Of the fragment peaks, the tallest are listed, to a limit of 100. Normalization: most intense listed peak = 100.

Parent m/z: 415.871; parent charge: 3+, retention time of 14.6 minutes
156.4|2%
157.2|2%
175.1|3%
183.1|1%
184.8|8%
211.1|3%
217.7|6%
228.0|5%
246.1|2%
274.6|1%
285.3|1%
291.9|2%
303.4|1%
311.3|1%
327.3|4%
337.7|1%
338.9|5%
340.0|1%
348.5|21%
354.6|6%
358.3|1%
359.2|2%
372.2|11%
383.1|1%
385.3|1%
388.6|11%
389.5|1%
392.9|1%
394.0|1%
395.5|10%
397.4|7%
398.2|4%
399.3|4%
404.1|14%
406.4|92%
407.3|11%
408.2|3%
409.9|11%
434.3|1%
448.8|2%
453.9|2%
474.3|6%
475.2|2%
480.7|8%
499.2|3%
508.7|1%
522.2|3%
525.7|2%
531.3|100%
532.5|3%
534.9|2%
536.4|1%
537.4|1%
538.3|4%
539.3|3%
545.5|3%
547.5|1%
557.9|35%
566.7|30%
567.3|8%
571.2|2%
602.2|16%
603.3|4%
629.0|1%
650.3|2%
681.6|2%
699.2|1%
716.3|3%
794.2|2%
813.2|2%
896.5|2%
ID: LATM[Oxidation]YSEMKR
Posterior probability: 0.99
Calculated monoisotopic mass: 1244.5893 Da
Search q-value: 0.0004
Stretches of unproven order: Y5-K9
Peak assignments: {"175.1": "y_1", "409.9": "precursor-18^3", "480.7": "y_7^2", "531.3": "y_8^2", "557.9": "y_9-18^2", "566.7": "y_9^2", "813.2": "y_6"}

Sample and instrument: Species: Trichococcus patagoniensis. For digestion, trypsin was used. Note that the data were acquired on LTQ Orbitrap with CID fragmentation. Fragment m/z values are accurate only to about 0.5.